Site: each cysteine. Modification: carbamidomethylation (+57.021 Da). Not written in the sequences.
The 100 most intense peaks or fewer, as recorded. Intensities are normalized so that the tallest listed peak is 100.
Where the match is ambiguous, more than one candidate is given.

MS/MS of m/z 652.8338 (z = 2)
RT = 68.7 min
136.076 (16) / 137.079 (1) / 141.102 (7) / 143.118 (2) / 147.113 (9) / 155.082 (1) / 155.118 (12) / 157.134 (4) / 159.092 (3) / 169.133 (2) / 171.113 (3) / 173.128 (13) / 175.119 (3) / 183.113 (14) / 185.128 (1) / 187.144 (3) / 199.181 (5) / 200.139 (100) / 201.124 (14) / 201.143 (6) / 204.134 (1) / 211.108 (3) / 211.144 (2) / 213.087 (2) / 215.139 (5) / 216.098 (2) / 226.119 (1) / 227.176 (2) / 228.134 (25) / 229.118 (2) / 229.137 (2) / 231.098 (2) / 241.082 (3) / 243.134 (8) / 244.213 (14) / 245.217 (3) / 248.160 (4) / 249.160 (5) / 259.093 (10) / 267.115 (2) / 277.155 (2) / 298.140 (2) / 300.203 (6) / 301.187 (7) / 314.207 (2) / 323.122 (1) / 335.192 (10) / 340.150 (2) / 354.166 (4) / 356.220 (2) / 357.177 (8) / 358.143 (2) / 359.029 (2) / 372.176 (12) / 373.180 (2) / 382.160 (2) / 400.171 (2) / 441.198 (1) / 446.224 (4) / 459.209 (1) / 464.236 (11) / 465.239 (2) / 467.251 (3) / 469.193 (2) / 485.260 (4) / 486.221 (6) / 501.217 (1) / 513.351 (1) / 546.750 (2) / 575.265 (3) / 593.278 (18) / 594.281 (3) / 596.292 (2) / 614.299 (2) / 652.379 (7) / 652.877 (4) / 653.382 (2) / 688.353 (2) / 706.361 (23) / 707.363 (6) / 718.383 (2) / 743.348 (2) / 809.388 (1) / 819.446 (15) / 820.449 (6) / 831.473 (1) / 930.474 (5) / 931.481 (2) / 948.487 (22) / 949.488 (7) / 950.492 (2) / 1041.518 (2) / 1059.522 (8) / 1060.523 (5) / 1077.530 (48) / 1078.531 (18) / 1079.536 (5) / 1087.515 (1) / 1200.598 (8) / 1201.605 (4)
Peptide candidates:
- NIEEIIEESTK (confident, 99%)
Molecular formula: C55H93N13O23 | Theoretical neutral mass: 1303.6507 Da | Bonds covered: 9 of 10 | From protein: Ubiquitin carboxyl-terminal hydrolase (EHI_012290, C4LTM2) | Residues: 483-493 | Measured neutral mass: 1303.653 Da | Residues whose order the peaks leave open: N1-I2
Peak assignments:
y_1	147.113
y_2	248.160
y_3	335.192
y_4	464.236
y_5	593.278
y_6	706.361
y_7	819.446
y_8	948.487
y_9	1077.530
b_2	228.134
b_3	357.177
b_4	486.221
y_4-H2O	446.224
y_5-H2O	575.265
y_6-H2O	688.353
y_8-H2O	930.474
y_9-H2O	1059.522
b_2-NH3	211.108
b_3-NH3	340.150
b_4-NH3	469.193
a_2	200.139
int. II-CO	199.181
int. IE-CO	215.139
int. II	227.176
int. EE-CO	231.098
int. EE-H2O	241.082
int. IE	243.134
int. EE	259.093
int. IEE-H2O	354.166
int. EII	356.220
int. IEE	372.176
int. IEES	459.209
int. IEEI	485.260
a_2 isotope	201.143
b_2 isotope	229.137
int. IEE isotope	373.180
y_4 isotope	465.239
y_5 isotope	594.281
y_6 isotope	707.363
y_7 isotope	820.449
y_8-H2O isotope	931.481
y_8 isotope	949.488
y_8 2nd isotope	950.492
y_9-H2O isotope	1060.523
y_9 isotope	1078.531
y_9 2nd isotope	1079.536

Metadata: organism=Entamoeba histolytica HM-1:IMSS. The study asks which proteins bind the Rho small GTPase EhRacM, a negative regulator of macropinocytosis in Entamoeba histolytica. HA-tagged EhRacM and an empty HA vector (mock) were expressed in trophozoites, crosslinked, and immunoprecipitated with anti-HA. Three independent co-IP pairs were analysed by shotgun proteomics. The protein sample was treated with trypsin for digestion. The spectra were recorded on Orbitrap Fusion Lumos.